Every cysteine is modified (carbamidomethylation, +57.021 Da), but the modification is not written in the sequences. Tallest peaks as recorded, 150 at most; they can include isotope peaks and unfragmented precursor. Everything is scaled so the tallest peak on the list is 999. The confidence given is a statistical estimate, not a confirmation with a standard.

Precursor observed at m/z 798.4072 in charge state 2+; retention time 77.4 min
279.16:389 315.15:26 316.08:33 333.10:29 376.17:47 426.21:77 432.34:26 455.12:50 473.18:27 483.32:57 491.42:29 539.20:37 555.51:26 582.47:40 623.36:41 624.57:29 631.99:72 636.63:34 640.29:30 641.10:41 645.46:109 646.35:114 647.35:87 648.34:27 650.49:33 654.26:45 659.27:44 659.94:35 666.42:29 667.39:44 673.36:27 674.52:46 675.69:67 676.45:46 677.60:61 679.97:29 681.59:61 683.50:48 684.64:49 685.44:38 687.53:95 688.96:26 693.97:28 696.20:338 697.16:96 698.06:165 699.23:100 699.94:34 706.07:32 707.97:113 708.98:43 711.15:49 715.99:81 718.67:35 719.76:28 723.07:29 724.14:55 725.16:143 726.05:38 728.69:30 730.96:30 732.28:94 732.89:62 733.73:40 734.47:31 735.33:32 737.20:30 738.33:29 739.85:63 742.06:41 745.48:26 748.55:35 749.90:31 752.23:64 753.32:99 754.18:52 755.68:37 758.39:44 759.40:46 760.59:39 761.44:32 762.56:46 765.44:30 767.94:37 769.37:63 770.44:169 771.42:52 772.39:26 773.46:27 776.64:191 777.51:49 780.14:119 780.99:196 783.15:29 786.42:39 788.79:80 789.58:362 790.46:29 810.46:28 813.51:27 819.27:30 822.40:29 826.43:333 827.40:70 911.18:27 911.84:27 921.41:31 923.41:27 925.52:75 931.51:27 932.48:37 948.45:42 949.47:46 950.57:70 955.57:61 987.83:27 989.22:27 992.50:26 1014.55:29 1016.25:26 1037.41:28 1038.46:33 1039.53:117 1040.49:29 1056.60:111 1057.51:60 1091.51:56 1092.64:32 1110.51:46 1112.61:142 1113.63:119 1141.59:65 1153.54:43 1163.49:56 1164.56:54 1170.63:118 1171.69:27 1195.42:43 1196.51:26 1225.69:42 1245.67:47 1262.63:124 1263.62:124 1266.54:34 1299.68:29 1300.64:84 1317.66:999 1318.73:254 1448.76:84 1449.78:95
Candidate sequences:
* LLDGSANVGKTNFPY | firm, 99%
Modifications: none
Formula: C72H110N18O23
Mass error: +0.5 ppm
Share of listed intensity explained: 36%
Cleavages seen: 10 of 14
Measured neutral mass: 1594.800 Da
Fragment assignments: y(2) (279.16) | y(3) (426.21) | b(14)(2+) (707.97) | b(8)-NH3 (753.32) | b(8)-NH3 iso1 (754.18) | y(6) (769.37) | b(8) (770.44) | b(8) iso1 (771.42) | prec-H2O(2+) (789.58) | b(9)-NH3 (810.46) | y(7) (826.43) | y(8) (925.52) | b(10) (955.57) | y(9) (1039.53) | y(9) iso1 (1040.49) | b(11) (1056.60) | b(11) iso1 (1057.51) | y(10) (1110.51) | b(12) (1170.63) | b(12) iso1 (1171.69) | b(13)-H2O (1299.68) | b(13)-NH3 (1300.64) | b(13) (1317.66) | b(13) iso1 (1318.73)

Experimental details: Taxonomy: Homo sapiens. Sample conditions: method: Orbitrap Fusion Lumos, chymotrypsin digest, CID. The digesting enzyme was chymotrypsin. Frag. method: CID. Fragment tolerance: 0.5 m/z.